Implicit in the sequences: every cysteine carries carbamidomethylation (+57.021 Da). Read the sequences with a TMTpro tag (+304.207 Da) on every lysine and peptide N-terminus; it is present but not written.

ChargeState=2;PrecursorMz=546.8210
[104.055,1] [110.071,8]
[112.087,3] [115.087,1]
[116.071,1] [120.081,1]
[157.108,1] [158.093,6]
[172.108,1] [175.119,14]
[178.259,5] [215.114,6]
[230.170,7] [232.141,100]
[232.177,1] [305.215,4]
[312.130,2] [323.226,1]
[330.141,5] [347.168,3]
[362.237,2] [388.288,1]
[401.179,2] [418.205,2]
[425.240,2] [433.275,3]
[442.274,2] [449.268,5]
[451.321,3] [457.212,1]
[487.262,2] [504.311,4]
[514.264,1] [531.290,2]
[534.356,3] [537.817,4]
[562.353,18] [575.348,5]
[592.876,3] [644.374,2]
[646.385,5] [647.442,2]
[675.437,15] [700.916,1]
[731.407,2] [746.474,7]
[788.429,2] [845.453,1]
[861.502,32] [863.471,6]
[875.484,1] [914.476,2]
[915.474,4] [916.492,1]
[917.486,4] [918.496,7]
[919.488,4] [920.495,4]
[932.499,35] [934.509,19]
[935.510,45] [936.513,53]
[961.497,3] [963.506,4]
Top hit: GSLLADGR (firm)
PTMs: only the fixed ones; Elemental formula: C40[13C]7H82N12[15N]2O15; Calculated monoisotopic mass: 1091.6260 Da; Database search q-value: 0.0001; From protein: Ceruloplasmin (Cp, Q61147); Position in protein: 558-565; Protein's organism: Mus musculus; Order not fixed by the main ion series: none
Peaks accounted for: 112.087: immonium R-17; 157.108: y1-18; 158.093: y1-17; 175.119: y1; 215.114: y2-17; 232.141: y2; 305.215: tag ion; 330.141: y3-17; 347.168: y3; 362.237: b1; 401.179: y4-17; 418.205: y4; 449.268: b2; 514.264: y5-17; 531.290: y5; 534.356: a3; 537.817: parent-18(2+); 562.353: b3; 644.374: y6; 647.442: a4; 675.437: b4; 731.407: y7; 746.474: b5; 861.502: b6

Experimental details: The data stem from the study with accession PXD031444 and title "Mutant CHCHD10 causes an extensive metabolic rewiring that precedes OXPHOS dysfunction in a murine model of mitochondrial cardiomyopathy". Sampled organism(s): Mus musculus. Protein cleavage by trypsin. Acquisition details: instrument Orbitrap Fusion Lumos, fragmentation HCD.